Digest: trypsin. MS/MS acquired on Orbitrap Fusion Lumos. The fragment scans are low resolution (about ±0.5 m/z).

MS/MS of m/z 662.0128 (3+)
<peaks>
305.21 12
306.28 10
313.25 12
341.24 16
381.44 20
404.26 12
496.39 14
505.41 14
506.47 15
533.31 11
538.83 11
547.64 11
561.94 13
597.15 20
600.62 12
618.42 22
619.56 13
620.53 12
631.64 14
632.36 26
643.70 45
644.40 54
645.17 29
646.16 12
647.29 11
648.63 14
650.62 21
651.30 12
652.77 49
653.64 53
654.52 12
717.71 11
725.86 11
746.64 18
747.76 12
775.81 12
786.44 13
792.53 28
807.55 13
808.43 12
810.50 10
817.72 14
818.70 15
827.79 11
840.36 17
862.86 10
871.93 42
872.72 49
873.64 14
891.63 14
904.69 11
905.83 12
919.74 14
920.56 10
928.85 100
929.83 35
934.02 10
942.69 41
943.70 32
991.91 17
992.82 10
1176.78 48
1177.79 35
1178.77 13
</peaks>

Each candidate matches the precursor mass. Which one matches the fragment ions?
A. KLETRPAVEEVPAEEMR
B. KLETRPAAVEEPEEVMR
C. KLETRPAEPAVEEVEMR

C fits best. The b and y ions that match come to 8 for A, 7 for B and 12 for C.

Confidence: 85%
Labelled peaks: {"b10^2+": 547.64, "b11^2+": 597.15, "b13^2+": 725.86, "b14^2+": 775.81, "y6": 792.53, "y14^2+": 807.55, "y15^2+": 871.93, "b16^2+": 905.83, "y16^2+": 928.85}